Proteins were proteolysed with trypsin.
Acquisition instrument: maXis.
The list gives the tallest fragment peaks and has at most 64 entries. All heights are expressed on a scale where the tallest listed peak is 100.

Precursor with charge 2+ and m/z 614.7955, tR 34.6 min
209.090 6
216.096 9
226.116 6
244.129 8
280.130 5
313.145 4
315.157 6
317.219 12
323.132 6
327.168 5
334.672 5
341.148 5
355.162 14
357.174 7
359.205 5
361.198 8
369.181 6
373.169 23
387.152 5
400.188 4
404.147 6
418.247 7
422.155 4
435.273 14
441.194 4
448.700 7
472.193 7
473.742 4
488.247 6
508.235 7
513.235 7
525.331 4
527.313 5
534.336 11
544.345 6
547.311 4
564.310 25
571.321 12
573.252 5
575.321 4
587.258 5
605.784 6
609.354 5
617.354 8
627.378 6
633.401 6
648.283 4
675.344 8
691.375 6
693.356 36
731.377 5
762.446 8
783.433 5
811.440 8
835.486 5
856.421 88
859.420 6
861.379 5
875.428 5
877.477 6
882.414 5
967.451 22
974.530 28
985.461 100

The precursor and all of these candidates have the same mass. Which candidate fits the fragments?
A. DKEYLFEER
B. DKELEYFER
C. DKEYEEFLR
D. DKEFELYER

Answer: C

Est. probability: 99%
Identified fragments:
226.116: b(2)-H2O
244.129: b(2)
355.162: b(3)-H2O
373.169: b(3)
404.147: internal EYE-H2O
418.247: y(3)-NH3
422.155: internal EYE
435.273: y(3)
564.310: y(4)
605.784: parent-H2O(2+)
675.344: y(5)-H2O
693.356: y(5)
856.421: y(6)
967.451: y(7)-H2O
985.461: y(7)